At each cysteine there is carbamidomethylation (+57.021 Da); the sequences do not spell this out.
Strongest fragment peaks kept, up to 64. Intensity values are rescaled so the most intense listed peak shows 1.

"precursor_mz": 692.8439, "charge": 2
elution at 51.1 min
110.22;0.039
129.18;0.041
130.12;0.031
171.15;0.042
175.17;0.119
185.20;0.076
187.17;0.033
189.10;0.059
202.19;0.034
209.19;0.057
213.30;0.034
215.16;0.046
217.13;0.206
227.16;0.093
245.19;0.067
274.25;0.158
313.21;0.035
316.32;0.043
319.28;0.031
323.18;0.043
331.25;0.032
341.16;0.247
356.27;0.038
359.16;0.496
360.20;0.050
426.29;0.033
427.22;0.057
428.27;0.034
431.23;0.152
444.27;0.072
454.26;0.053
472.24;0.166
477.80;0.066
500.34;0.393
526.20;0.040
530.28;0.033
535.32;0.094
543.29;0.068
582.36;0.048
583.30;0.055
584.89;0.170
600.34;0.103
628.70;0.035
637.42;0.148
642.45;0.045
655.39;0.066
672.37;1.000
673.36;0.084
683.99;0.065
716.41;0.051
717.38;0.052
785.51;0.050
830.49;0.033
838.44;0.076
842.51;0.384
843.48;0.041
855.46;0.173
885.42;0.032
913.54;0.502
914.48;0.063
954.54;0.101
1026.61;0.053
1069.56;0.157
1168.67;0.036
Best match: [+42.0106]-DSNIAGIPGSAANR (medium)
Matched peaks:
* 672.37 = y7
* 913.54 = y10
* 359.16 = b3
* 500.34 = y5-H2O
* 842.51 = y9
* 341.16 = b3-H2O
* 217.13 = a2
* 472.24 = b4
* 431.23 = y4
* 175.17 = y1
* 600.34 = b6
* 954.54 = b10
* 227.16 = b2-H2O
* 673.36 = y7 13C
* 444.27 = a4
* 543.29 = b5
* 245.19 = b2
* 655.39 = y7-NH3
* 683.99 = precursor-H2O^2
* 914.48 = y10 13C
* 583.30 = b6-NH3
* 1026.61 = y11
* 454.26 = b4-H2O
* 360.20 = y3
* 785.51 = y8
* 582.36 = b6-H2O
* 843.48 = y9 13C
* 526.20 = b5-NH3
* 331.25 = a3

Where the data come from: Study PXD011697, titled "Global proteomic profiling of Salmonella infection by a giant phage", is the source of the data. Sample conditions: organism: Salmonella enterica serovar Typhimurium; material: cells; medium: M9CA medium with glucose. Protease used: trypsin. For these measurements the instrument was Orbitrap Fusion Lumos. Fragment m/z values are accurate only to about 0.5.